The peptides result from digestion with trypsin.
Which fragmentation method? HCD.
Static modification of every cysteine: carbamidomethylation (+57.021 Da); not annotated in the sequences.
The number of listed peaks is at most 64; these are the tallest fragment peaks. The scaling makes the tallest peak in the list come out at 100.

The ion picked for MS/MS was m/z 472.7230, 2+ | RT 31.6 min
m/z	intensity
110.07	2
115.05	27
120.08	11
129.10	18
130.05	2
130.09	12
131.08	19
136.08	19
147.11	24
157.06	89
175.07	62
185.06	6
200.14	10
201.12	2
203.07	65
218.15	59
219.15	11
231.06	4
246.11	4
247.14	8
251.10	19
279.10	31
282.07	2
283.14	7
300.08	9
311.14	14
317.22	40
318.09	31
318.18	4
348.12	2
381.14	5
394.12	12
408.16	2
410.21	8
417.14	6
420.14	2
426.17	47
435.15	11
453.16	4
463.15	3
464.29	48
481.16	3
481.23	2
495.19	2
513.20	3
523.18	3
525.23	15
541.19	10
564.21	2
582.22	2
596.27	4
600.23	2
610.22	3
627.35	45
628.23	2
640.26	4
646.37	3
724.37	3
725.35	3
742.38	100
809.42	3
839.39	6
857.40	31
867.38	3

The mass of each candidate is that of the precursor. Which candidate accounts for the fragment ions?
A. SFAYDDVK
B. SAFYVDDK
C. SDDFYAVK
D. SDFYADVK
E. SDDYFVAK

SDDYFVAK, labeled E. Tally of matched b and y ions: 2 for A, 2 for B, 8 for C, 5 for D and 11 for E.

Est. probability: 99%
Interpreted peaks: 120.08: F immonium, 129.10: y(1)-H2O, 130.09: y(1)-NH3, 136.08: Y immonium, 147.11: y(1), 175.07: a(2), 185.06: b(2)-H2O, 200.14: y(2)-H2O, 201.12: y(2)-NH3, 203.07: b(2), 218.15: y(2), 219.15: internal-FV-CO, 231.06: internal-DD, 247.14: internal-FV, 251.10: internal-DY-CO, 279.10: internal-DY, 283.14: internal-YF-CO, 300.08: b(3)-H2O, 311.14: internal-YF, 317.22: y(3), 318.09: b(3), 318.18: internal-FVA, 394.12: internal-DDY, 410.21: internal-YFV, 426.17: internal-DYF, 453.16: a(4), 463.15: b(4)-H2O, 464.29: y(4), 481.16: b(4), 525.23: internal-DYFV, 541.19: internal-DDYF, 600.23: a(5), 610.22: b(5)-H2O, 627.35: y(5), 628.23: b(5), 724.37: y(6)-H2O, 725.35: y(6)-NH3, 742.38: y(6), 839.39: y(7)-H2O, 857.40: y(7)